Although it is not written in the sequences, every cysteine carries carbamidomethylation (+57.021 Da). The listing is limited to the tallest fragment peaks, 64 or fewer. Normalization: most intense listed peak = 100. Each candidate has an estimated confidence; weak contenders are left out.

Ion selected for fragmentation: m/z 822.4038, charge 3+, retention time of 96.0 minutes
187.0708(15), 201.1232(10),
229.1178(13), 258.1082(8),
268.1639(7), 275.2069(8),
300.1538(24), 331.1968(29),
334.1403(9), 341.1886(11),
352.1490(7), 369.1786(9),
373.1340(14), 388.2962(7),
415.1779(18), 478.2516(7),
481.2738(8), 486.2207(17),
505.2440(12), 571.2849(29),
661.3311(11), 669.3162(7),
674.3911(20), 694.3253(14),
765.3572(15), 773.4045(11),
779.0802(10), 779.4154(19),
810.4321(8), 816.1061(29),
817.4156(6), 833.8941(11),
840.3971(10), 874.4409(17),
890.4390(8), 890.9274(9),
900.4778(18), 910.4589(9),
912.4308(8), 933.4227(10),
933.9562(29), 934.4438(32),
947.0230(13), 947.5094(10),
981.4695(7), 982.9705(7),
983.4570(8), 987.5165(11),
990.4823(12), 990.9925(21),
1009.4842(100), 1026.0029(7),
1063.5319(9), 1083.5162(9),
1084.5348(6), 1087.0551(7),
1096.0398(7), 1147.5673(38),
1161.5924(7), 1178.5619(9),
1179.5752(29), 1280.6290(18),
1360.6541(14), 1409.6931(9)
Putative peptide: ADIDALSIEEQTGLPFASEHHGK
Chance of being right: 0.99
Modified residues: none
Precursor mass error: +1.0 ppm
Explained intensity: 47%
Backbone bonds with an ion: 15 of 22
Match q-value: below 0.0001
Protein match: N-acetyldiaminopimelate deacetylase (BATR1942_04860, A0ABM5LVN0)
Position in protein: 68-90
Neutral mass: 2464.190 Da
Order not shown by the fragments: A1-D2, E9-Q11, G13-L14, S18-E19, H21-K23
Annotated peaks:
187.0708(15) "b2+", 201.1232(10) "internal LS",
229.1178(13) "internal DI", 258.1082(8) "internal EQ",
268.1639(7) "internal GLP", 275.2069(8) "none",
300.1538(24) "b3+", 331.1968(29) "none",
334.1403(9) "none", 341.1886(11) "y3+",
352.1490(7) "none", 369.1786(9) "none",
373.1340(14) "none", 388.2962(7) "none",
415.1779(18) "b4+", 478.2516(7) "y4+",
481.2738(8) "none", 486.2207(17) "b5+",
505.2440(12) "y9++", 571.2849(29) "none",
661.3311(11) "none", 669.3162(7) "none",
674.3911(20) "none", 694.3253(14) "y6+",
765.3572(15) "y7+", 773.4045(11) "none",
779.0802(10) "none", 779.4154(19) "none",
810.4321(8) "none", 816.1061(29) "none",
817.4156(6) "none", 833.8941(11) "y15++",
840.3971(10) "none", 874.4409(17) "none",
890.4390(8) "y16++", 890.9274(9) "none",
900.4778(18) "none", 910.4589(9) "b9-H2O+",
912.4308(8) "y8+", 933.4227(10) "none",
933.9562(29) "y17++", 934.4438(32) "none",
947.0230(13) "none", 947.5094(10) "none",
981.4695(7) "none", 982.9705(7) "none",
983.4570(8) "none", 987.5165(11) "none",
990.4823(12) "y18++", 990.9925(21) "y18++ iso1",
1009.4842(100) "y9+", 1026.0029(7) "y19++",
1063.5319(9) "none", 1083.5162(9) "y20++",
1084.5348(6) "none", 1087.0551(7) "none",
1096.0398(7) "none", 1147.5673(38) "none",
1161.5924(7) "y11-H2O+", 1178.5619(9) "none",
1179.5752(29) "y11+", 1280.6290(18) "y12+",
1360.6541(14) "none", 1409.6931(9) "none"

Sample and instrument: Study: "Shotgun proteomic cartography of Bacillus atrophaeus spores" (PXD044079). The sample derives from Bacillus atrophaeus ATCC 9372. Sample details: strain: ATCC 9372; material: spores; extract: SDS-PAGE single band, trypsin digest. Protease used: trypsin. The instrument used was Q Exactive HF.